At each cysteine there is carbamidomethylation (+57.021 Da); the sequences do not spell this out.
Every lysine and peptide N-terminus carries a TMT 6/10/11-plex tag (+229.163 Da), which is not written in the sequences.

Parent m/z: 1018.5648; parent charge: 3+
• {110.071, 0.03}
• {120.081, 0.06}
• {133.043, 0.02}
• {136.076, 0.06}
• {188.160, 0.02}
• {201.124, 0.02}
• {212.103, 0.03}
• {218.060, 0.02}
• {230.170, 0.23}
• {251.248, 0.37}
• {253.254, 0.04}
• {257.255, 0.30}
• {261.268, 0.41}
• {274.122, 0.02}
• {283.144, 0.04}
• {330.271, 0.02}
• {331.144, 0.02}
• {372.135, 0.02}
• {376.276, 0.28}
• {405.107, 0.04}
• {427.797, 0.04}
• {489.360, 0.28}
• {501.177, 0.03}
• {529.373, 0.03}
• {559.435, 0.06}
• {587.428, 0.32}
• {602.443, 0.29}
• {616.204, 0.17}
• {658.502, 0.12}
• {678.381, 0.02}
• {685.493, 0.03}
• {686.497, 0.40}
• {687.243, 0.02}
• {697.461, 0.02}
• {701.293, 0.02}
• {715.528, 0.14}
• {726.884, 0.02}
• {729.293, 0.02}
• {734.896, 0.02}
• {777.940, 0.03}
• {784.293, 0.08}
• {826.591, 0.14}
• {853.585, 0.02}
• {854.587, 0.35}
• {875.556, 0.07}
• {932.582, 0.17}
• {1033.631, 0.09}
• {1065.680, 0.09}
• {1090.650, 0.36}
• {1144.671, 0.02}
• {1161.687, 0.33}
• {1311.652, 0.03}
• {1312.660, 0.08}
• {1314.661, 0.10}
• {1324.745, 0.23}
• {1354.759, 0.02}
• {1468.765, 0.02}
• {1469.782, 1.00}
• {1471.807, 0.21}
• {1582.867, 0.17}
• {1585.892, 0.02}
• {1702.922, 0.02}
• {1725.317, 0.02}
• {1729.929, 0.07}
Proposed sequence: KVPAPNCEDIFYAGTGCLLLK
ID confidence: 99%
Intensity explained: 77%; Bond coverage: 17 of 20; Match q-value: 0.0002; Protein: Coatomer subunit alpha (MGAL_10B085042, A0A8B6EAM9); Position in protein: 449-469; Organism: Mytilus galloprovincialis; Residues whose order the peaks leave open: P3-A4, P5-N6, C7-E8
Labelled peaks: 120.081 -> Imm-F | 133.043 -> Imm-C(cam) | 136.076 -> Imm-Y | 212.103 -> internal PN | 218.060 -> internal GC | 230.170 -> intact tag | 274.122 -> internal CL | 331.144 -> internal GCL | 372.135 -> internal PNC | 376.276 -> y1 | 405.107 -> internal CED | 427.797 -> b4 2+ | 489.360 -> y2 | 501.177 -> internal PNCE | 559.435 -> a1 | 587.428 -> b1 | 602.443 -> y3 | 616.204 -> internal PNCED | 658.502 -> a2 | 686.497 -> b2 | 715.528 -> y4 | 726.884 -> b9-NH3 2+ | 729.293 -> internal PNCEDI | 826.591 -> a4 | 854.587 -> b4 | 875.556 -> y5 | 932.582 -> y6 | 1033.631 -> y7 | 1065.680 -> b6 | 1090.650 -> y8 | 1144.671 -> y9-NH3 | 1161.687 -> y9 | 1324.745 -> y10 | 1354.759 -> b8 | 1469.782 -> b9 | 1471.807 -> y11 | 1582.867 -> b10 | 1729.929 -> b11

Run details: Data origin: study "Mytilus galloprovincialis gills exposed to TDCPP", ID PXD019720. The sample under study is from Mytilus galloprovincialis. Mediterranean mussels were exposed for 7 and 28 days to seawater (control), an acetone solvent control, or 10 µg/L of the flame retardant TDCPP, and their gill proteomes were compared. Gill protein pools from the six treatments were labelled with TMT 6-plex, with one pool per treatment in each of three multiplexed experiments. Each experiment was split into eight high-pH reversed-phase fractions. Recorded for this sample: run type: fraction series; material: gills; mixed conditions: control, solvent control (acetone) and TDCPP 10 µg/L at 7 and 28 days; extract: high pH reversed-phase peptide fraction; fraction: fraction 7. enzyme=trypsin. Spectra from LTQ Orbitrap Elite.